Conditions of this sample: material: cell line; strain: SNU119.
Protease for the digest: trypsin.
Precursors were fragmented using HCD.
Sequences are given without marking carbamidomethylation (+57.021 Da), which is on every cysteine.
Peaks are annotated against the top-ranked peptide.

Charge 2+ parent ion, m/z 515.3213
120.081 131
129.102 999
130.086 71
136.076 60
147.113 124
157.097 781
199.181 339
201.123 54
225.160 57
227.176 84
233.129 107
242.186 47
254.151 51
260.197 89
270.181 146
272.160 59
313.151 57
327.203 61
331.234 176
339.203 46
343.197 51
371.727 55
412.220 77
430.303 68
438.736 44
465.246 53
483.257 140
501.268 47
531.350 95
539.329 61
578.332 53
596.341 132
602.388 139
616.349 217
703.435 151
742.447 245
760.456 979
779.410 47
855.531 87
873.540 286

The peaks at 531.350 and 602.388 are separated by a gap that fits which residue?
Gap: 71.038 | Match: alanine (A) | Residue mass: 71.037

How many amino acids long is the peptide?
10 residues.

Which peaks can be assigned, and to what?
147.113,y1 +K
260.197,y2 +L
331.234,y3 +A
430.303,y4 +V
531.350,y5 +T
602.388,y6 +A
703.435,y7 +T
760.456,y8 +G
873.540,y9 +I
157.097,b1 +[Carbamyl]-L
270.181,b2 +I
327.203,b3 +G
130.086,y1-17
742.447,y8-18
371.727,y8-18^2
855.531,y9-18
129.102,a1
242.186,a2
201.123,internal-TV
254.151,internal-IGT-18
272.160,internal-IGT
343.197,internal-IGTA

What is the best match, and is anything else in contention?
* [Carbamyl]-LIGTATVALK (confidence 99%)